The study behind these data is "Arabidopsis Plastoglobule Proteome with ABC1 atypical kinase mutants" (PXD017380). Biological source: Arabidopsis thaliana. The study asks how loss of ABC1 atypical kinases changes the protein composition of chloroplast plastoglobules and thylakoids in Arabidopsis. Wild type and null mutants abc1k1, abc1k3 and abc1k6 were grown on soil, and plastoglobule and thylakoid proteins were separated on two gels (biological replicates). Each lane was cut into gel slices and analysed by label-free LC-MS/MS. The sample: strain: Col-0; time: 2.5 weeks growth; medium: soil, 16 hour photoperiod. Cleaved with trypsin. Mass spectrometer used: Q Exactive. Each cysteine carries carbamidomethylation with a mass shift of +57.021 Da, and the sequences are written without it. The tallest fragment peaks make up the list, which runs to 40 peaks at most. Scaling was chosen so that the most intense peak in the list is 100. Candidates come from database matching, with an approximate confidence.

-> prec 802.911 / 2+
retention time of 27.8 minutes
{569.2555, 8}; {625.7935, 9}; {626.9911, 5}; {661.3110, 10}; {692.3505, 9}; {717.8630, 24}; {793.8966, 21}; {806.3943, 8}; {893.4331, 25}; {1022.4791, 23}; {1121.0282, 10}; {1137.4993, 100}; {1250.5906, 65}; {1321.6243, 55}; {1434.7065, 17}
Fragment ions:
y6	692.3505
y7	806.3943
y8	893.4331
y9	1022.4791
y10	1137.4993
y10++	569.2555
y11	1250.5906
y11++	625.7935
y12	1321.6243
y12++	661.3110
y13	1434.7065
y13++	717.8630
prec-H2O++	793.8966
Possible identities:
  GILAIDESNATCGKR (99%)
Modified residues: only the fixed ones
Theoretical neutral mass: 1603.7988 Da
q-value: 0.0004
Residues whose order the peaks leave open: G1-I2, A10-R15